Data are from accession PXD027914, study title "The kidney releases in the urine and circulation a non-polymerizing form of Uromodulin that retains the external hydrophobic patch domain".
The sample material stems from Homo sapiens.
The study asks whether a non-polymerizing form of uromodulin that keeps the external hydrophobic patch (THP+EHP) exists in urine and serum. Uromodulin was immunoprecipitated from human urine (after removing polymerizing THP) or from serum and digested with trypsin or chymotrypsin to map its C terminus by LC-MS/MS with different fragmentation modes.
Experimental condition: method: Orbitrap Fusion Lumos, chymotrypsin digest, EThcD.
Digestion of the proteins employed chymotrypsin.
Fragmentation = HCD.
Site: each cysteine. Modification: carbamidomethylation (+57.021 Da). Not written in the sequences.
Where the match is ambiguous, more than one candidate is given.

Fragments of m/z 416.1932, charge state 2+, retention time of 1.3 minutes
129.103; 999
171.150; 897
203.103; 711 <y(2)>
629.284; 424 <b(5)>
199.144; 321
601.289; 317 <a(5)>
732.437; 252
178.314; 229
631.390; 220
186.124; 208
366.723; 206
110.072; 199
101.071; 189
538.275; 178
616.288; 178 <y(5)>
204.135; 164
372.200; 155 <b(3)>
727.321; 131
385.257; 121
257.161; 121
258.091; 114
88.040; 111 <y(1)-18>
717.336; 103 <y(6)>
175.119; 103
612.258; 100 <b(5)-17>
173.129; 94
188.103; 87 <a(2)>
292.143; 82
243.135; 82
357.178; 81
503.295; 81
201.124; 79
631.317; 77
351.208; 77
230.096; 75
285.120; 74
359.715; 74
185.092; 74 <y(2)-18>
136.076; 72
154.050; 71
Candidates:
1. NTRPCPS	99%
Elemental formula: C32H54N12O12S | Calculated monoisotopic mass: 830.3705 Da | Error: +1.6 ppm | Explained intensity: 28% | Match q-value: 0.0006 | Protein: Basement membrane-specific heparan sulfate proteoglycan core protein (HSPG2, P98160) | Precursor neutral mass: 830.372 Da | Order not fixed by the main ion series: P4-C5, P6-S7